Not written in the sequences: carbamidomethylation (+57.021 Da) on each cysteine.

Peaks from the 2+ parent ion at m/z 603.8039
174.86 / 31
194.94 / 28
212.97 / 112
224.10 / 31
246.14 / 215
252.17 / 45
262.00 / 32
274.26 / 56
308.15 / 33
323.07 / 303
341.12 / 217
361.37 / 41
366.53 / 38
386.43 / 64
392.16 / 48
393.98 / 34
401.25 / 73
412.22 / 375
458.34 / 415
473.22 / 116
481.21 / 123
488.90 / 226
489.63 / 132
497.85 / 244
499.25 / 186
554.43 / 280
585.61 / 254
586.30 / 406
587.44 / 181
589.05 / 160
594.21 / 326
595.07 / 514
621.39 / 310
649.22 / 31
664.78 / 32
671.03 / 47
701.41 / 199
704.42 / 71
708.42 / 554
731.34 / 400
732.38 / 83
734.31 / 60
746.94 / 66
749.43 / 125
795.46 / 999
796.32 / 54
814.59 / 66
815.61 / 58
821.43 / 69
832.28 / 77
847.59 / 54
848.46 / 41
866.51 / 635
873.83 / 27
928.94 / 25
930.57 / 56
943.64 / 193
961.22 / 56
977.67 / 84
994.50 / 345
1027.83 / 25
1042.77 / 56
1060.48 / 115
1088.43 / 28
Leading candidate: (+26)-VSQASSYPDVK (85%); else other (15%)
Mods: an acetaldehyde adduct on the N-terminus
Monoisotopic mass: 1205.5928 Da
Explained intensity: 64%
Bond coverage: 9 of 10
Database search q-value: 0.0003
Protein's organism: Homo sapiens
Order taken from the database: V1-S2
Peak labels:
174.86 / 31 unassigned
194.94 / 28 unassigned
212.97 / 112 unassigned
224.10 / 31 unassigned
246.14 / 215 y2
252.17 / 45 unassigned
262.00 / 32 unassigned
274.26 / 56 unassigned
308.15 / 33 unassigned
323.07 / 303 unassigned
341.12 / 217 b3
361.37 / 41 y3
366.53 / 38 unassigned
386.43 / 64 unassigned
392.16 / 48 unassigned
393.98 / 34 unassigned
401.25 / 73 unassigned
412.22 / 375 b4
458.34 / 415 y4
473.22 / 116 unassigned
481.21 / 123 b5-H2O
488.90 / 226 y9-H2O²⁺
489.63 / 132 unassigned
497.85 / 244 y9²⁺
499.25 / 186 b5
554.43 / 280 unassigned
585.61 / 254 unassigned
586.30 / 406 b6
587.44 / 181 b6+i
589.05 / 160 unassigned
594.21 / 326 unassigned
595.07 / 514 parent-H2O²⁺
621.39 / 310 y5
649.22 / 31 unassigned
664.78 / 32 unassigned
671.03 / 47 unassigned
701.41 / 199 unassigned
704.42 / 71 unassigned
708.42 / 554 y6
731.34 / 400 b7-H2O
732.38 / 83 unassigned
734.31 / 60 unassigned
746.94 / 66 unassigned
749.43 / 125 b7
795.46 / 999 y7
796.32 / 54 y7+i
814.59 / 66 unassigned
815.61 / 58 unassigned
821.43 / 69 unassigned
832.28 / 77 unassigned
847.59 / 54 unassigned
848.46 / 41 unassigned
866.51 / 635 y8
873.83 / 27 unassigned
928.94 / 25 unassigned
930.57 / 56 unassigned
943.64 / 193 unassigned
961.22 / 56 unassigned
977.67 / 84 unassigned
994.50 / 345 y9
1027.83 / 25 unassigned
1042.77 / 56 unassigned
1060.48 / 115 b10
1088.43 / 28 unassigned

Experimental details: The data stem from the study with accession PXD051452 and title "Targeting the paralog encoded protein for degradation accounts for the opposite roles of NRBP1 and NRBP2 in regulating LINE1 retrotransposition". Source species: Homo sapiens. CHAPS lysis, anti-NRBP1/2 or IgG immunoprecipitation on Protein G Dynabeads, 4–12% Bis-Tris gel, in-gel trypsin digestion; nanoLC C18 on LTQ Orbitrap XL (TOP5) or Orbitrap Elite (TOP25), data-dependent acquisition. Recorded for this sample: strain: MCF-7; material: cells; extract: immunoprecipitate, in-gel trypsin digest. Digestion enzyme: trypsin. Fragment tolerance: 0.5 m/z.